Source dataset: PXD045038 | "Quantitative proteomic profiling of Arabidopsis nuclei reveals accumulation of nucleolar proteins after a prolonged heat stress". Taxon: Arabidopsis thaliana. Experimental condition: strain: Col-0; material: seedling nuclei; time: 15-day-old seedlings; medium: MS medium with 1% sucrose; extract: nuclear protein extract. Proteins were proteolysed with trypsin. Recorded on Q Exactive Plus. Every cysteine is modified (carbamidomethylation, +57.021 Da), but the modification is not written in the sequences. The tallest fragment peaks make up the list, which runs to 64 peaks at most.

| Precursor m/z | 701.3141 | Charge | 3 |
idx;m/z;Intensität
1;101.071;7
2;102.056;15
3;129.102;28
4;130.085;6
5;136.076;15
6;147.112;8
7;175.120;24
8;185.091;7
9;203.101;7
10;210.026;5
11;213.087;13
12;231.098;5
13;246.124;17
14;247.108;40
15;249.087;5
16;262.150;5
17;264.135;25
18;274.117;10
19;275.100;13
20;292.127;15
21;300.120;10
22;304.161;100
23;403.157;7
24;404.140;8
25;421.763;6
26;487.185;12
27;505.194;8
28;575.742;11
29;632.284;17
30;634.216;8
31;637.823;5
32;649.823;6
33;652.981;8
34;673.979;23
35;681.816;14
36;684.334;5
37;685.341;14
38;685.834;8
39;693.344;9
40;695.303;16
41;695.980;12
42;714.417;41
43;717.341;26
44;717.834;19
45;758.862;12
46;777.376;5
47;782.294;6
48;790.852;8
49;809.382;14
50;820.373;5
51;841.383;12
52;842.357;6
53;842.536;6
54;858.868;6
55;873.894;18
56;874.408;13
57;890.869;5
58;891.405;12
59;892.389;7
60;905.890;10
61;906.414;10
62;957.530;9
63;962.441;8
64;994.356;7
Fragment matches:
175.12,y(1)
304.16,y(2)
782.29,y(6)
575.74,y(9) 2+
632.28,y(10) 2+
681.82,y(11) 2+
717.34,y(12) 2+
790.85,y(13) 2+
841.38,y(14) 2+
905.89,y(15) 2+
292.13,b(2)
842.36,b(14) 2+
685.34,y(12)-CH4SO 2+
809.38,y(14)-CH4SO 2+
873.89,y(15)-CH4SO 2+
274.12,b(2)-H2O
275.10,b(2)-NH3
403.16,b(3)-H2O
404.14,b(3)-NH3
505.19,b(4)-NH3
890.87,b(15)-H2O 2+
101.07,a(1)
264.14,a(2)
695.30,p-H2O 3+
185.09,internal-PD-CO
203.10,internal-ET-CO
213.09,internal-PD
231.10,internal-ET
249.09,internal-TM(+15.99)
102.06,imm E
136.08,imm Y
Proposed peptides: {"QYETM(+15.99)AVLRPDM(+15.99)SEDER": 0.99}
Formula: C85H136N24O34S2 | Calculated monoisotopic mass: 2100.9092 Da | Precursor mass error: +5.3 ppm | Intensity explained: 55% | Bonds covered: 11 of 16 | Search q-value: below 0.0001 | Neutral mass: 2100.920 Da